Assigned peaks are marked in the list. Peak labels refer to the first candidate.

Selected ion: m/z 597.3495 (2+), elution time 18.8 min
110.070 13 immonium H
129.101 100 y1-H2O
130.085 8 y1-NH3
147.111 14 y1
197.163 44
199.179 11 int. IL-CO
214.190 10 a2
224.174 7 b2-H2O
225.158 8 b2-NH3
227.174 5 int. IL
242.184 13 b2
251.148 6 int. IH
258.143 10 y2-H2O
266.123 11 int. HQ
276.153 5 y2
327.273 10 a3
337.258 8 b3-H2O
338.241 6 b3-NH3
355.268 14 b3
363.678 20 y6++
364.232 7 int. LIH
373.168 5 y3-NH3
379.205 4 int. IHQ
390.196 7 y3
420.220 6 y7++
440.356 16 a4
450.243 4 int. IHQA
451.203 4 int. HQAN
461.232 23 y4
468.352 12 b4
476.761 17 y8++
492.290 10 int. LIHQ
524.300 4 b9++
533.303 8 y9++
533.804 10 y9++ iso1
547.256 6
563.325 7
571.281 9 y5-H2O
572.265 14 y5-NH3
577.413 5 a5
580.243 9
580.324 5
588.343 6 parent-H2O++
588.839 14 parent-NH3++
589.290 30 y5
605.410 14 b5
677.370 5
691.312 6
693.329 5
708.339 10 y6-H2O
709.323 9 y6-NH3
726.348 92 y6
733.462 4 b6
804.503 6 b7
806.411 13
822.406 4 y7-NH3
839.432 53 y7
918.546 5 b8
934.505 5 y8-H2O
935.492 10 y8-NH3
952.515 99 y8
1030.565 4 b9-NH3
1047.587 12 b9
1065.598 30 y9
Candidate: KILIHQANEK
Certainty: almost certain
PTMs: none
Calculated monoisotopic mass: 1192.6928 Da
Organism: Flavobacterium johnsoniae
Observed mass: 1192.684 Da
Residues whose order the peaks leave open: none

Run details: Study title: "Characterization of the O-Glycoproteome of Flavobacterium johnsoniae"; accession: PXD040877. The sample was prepared from Flavobacterium johnsoniae UW101. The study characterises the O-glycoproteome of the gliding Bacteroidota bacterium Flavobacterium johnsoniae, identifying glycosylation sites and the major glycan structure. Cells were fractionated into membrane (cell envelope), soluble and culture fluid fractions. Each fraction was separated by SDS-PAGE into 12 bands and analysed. Recorded for this sample: strain: UW101; material: soluble fraction; extract: SDS-PAGE gel bands, trypsin digest. Protease used: trypsin. The experiment used Orbitrap Fusion Lumos as its mass spectrometer.